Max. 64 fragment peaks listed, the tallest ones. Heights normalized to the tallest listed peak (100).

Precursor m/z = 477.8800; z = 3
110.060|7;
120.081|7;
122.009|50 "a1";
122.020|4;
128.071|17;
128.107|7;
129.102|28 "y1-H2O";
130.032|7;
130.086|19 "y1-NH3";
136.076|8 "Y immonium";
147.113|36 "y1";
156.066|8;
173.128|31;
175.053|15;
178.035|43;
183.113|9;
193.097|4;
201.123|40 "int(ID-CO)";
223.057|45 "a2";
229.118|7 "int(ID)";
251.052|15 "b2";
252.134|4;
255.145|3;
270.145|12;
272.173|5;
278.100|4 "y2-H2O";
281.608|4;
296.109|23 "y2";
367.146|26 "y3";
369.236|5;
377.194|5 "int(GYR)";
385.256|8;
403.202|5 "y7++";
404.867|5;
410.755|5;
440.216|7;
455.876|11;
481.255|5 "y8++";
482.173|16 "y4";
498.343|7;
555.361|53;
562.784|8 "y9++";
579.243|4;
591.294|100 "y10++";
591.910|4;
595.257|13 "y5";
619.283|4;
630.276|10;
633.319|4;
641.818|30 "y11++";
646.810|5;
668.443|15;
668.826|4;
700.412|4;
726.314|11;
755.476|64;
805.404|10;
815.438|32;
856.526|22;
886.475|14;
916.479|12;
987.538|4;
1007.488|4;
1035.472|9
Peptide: C[Methylthio]TGYRPIIDAC[Methylthio]K
Match confidence: 99%
Error: +0.2 ppm; Bond coverage: 10 of 11; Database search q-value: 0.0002; From protein: Aldehyde oxidase 1 (Aox1, Q9Z0U5); Species: Rattus norvegicus; Order not shown by the fragments: P6-I7

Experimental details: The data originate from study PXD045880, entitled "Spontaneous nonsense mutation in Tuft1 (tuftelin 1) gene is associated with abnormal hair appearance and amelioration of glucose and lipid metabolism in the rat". Species of origin: Rattus norvegicus. Liver powder solubilised in 1% SDS, reduced with TCEP, alkylated with MMTS, SP4 cleanup, Lys-C/trypsin digestion, C18 desalting; 50 cm C18 nanoLC, 120 min gradient, Orbitrap Exploris 480 DDA with FAIMS (-40/-60 V). Sample details: strain: BXH6 recombinant inbred; material: liver; genotype: Tuft1 nonsense mutant. Enzyme: trypsin. Instrument: Orbitrap Exploris 480; fragmentation: HCD.